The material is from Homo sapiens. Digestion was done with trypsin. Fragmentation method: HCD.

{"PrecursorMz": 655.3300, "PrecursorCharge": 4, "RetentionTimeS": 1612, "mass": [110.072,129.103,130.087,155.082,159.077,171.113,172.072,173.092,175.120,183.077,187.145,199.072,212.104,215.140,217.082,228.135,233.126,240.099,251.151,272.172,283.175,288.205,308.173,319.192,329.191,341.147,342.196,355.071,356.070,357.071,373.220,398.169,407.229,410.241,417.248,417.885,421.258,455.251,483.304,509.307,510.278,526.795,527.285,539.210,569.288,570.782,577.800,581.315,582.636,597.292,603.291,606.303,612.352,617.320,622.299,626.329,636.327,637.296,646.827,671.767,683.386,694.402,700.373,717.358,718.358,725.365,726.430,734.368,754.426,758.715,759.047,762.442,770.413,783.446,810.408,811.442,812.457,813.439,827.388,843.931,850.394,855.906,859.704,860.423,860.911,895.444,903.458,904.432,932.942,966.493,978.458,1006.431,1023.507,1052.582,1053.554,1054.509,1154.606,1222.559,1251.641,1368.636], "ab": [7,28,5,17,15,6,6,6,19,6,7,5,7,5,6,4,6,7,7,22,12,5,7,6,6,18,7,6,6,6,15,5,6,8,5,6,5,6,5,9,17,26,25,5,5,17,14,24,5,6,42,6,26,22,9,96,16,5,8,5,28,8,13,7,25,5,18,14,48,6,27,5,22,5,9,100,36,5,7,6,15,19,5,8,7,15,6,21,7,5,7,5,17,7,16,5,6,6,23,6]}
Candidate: [+42.0106]-RGKVEAAGPGGESEPTGSGGTLAHTPR
How sure: very strong
Runners-up: none in contention
Mods: acetylation on the N-terminus; Intensity explained: 59%; Taxon: Homo sapiens; Precursor neutral mass: 2617.291 Da; Order not fixed by the main ion series: R1-V4, G11-E12, S13-E14, G17-S18, G19-T21
What each peak is: H immonium = 110.072, internal GP = 155.082, internal TG = 159.077, y1 = 175.120, internal TL-CO = 187.145, internal ES-H2O = 199.072, internal GPG = 212.104, internal TL = 215.140, internal ES = 217.082, y2 = 272.172, internal PGGE = 341.147, b6 2+ = 342.196, y3 = 373.220, y13 3+ = 417.885, y9 2+ = 455.251, b4 = 483.304, y4 = 510.278, y11 2+ = 527.285, y12-NH3 2+ = 569.288, y12 2+ = 577.800, y5 = 581.315, y19 3+ = 603.291, b5 = 612.352, y13-H2O 2+ = 617.320, y20 3+ = 622.299, y13 2+ = 626.329, b6 = 683.386, y6 = 694.402, y15-H2O 2+ = 725.365, a7 = 726.430, y15 2+ = 734.368, b7 = 754.426, a8 = 783.446, b8 = 811.442, y17 2+ = 827.388, y18 2+ = 855.906, y19 2+ = 904.432, y20 2+ = 932.942, y11 = 1053.554, y12 = 1154.606, y13 = 1251.641